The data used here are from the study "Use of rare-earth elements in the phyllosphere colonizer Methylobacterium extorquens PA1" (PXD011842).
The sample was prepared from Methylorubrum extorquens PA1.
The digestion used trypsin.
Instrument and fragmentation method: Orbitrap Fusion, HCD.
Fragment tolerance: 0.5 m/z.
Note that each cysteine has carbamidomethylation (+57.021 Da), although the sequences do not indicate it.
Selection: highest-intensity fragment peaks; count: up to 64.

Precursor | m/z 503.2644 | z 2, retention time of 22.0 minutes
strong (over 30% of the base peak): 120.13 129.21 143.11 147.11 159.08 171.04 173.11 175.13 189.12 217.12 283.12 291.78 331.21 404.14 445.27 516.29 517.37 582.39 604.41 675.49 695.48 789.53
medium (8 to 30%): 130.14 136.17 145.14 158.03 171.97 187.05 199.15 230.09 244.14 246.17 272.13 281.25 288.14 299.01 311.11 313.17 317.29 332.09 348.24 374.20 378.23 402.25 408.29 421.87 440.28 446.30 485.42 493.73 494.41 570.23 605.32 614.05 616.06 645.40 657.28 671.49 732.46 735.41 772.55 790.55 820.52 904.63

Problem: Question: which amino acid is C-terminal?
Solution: Lysine, K.

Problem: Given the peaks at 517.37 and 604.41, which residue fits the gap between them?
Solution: The spacing of 87.04 matches serine (S), whose residue mass is 87.03.

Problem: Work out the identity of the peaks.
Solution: y6 at 604.41, y8 at 789.53, b2 at 217.12, a2 at 189.12, y7 at 675.49, y1-H2O at 129.21, y5 at 517.37, b3 at 331.21, y4 at 404.14, y1 at 147.11, p-H2O²⁺ at 494.41, y2 at 246.17, y8 isotope at 790.55, b3-H2O at 313.17, y9 at 904.63, y6 isotope at 605.32, y3 at 317.29, b2-H2O at 199.15, b4 at 402.25, a4 at 374.20

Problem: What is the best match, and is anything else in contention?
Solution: TDNASLSAVK (confidence 0.99)

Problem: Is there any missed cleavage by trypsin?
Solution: Zero.

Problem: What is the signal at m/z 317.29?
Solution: m/z 317.29 corresponds to y3, i.e. the last 3 residues (AVK), charge 1+.

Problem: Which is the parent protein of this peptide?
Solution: Flagellin (TK0001_5657, A0A2N9AY27), residues 55 to 64 (shared; other genes: 2).

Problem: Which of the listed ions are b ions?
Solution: b2, b3 and b4.